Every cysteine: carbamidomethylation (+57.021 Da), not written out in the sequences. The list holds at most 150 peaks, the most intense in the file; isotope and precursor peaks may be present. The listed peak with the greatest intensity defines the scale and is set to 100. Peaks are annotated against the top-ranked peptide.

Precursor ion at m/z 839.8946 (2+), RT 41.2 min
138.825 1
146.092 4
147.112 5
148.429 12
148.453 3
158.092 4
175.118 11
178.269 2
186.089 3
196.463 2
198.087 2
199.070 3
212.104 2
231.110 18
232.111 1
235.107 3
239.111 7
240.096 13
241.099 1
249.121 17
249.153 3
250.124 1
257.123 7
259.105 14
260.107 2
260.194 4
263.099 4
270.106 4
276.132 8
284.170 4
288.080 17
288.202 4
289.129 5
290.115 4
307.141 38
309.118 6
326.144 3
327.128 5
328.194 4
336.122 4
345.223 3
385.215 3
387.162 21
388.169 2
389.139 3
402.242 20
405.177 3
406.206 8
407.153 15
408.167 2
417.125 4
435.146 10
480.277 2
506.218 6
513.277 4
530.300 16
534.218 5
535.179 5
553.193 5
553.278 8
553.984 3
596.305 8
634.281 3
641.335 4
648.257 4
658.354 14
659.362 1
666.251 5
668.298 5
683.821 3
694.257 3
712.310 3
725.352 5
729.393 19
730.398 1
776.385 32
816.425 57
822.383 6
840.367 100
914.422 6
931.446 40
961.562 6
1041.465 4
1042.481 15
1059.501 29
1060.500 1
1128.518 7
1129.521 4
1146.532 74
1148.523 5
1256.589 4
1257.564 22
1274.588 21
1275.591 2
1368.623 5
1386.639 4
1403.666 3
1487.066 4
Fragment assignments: 175.118 -> y1+ +R | 288.202 -> y2+ +L | 345.223 -> y3+ +G | 402.242 -> y4+ +G | 530.300 -> y5+ +Q | 658.354 -> y6+ +Q | 729.393 -> y7+ +A | 816.425 -> y8+ +S | 931.446 -> y9+ +D | 1059.501 -> y10+ +Q | 1146.532 -> y11+ +S | 1274.588 -> y12+ +Q | 405.177 -> b3+ +EFQ | 158.092 -> y1-NH3+ | 328.194 -> y3-NH3+ | 385.215 -> y4-NH3+ | 513.277 -> y5-NH3+ | 641.335 -> y6-NH3+ | 914.422 -> y9-NH3+ | 1042.481 -> y10-NH3+ | 1128.518 -> y11-H2O+ | 1256.589 -> y12-H2O+ | 1257.564 -> y12-NH3+ | 259.105 -> b2-H2O+ | 387.162 -> b3-H2O+ | 249.121 -> a2+ | 257.123 -> internal QQ | 276.132 -> internal FQ | 250.124 -> a2+ 13C | 260.107 -> b2-H2O+ 13C | 388.169 -> b3-H2O+ 13C | 659.362 -> y6+ 13C | 730.398 -> y7+ 13C | 1060.500 -> y10+ 13C | 1129.521 -> y11-H2O+ 13C | 1275.591 -> y12+ 13C
Best match: EFQQSQDSAQQGGLR, 99%
Intensity explained: 50%
Bonds covered: 12 of 14
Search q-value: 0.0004
Source protein: Uncharacterized protein (g.33526, A0A1B6EZ02)
Residues: 21-35
Precursor neutral mass: 1677.775 Da
Cleavage: one end was not made by the enzyme
Order taken from the database: E1-Q3

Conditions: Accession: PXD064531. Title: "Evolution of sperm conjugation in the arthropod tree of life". The digestion used trypsin. Measured on Orbitrap Fusion Lumos.